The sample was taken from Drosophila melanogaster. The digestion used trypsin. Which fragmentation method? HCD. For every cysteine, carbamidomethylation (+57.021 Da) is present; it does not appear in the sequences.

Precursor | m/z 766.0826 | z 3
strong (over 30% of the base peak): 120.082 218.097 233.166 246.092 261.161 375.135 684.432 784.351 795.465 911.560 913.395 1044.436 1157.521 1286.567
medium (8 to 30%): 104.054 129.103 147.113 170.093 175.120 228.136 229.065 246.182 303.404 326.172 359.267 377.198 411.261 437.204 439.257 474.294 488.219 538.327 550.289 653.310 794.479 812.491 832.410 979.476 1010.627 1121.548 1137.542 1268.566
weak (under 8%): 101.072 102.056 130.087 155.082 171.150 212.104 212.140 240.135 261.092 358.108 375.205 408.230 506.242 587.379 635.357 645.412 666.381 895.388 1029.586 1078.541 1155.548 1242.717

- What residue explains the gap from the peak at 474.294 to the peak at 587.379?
  The peaks are 113.085 apart, matching leucine or isoleucine (L/I) with residue mass 113.084.

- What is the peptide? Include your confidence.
  1. FLFGGLSGM[+15.9949]GATMVVQPLDLVK, 0.85

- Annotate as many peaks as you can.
  - y1+, 147.113
- y2+, 246.182
- y3+, 359.267
- y4+, 474.294
- y5+, 587.379
- y6+, 684.432
- y7+, 812.491
- y8+, 911.560
- y9+, 1010.627
- y11+, 1242.717
- b2+, 261.161
- b3+, 408.230
- b6+, 635.357
- b12+, 1155.548
- y1-H2O+, 129.103
- y1-NH3+, 130.087
- y7-H2O+, 794.479
- y7-NH3+, 795.465
- b12-H2O+, 1137.542
- a2+, 233.166
- internal VQ, 228.136
- internal PLD, 326.172
- internal LFGG, 375.205
- internal PLDL, 439.257
- internal PLDLV, 538.327
- imm(Q), 101.072
- imm(M), 104.054
- imm(F), 120.082
Further peaks fit a co-eluting peptide: NMELMEMFEAMR [z=2] - y1+ 175.120, b2+ 246.092, b3+ 375.135, y3+ 377.198, b4+ 488.219, y4+ 506.242, y5+ 653.310, y6+ 784.351, y7+ 913.395, y8+ 1044.436, y9+ 1157.521, y10+ 1286.567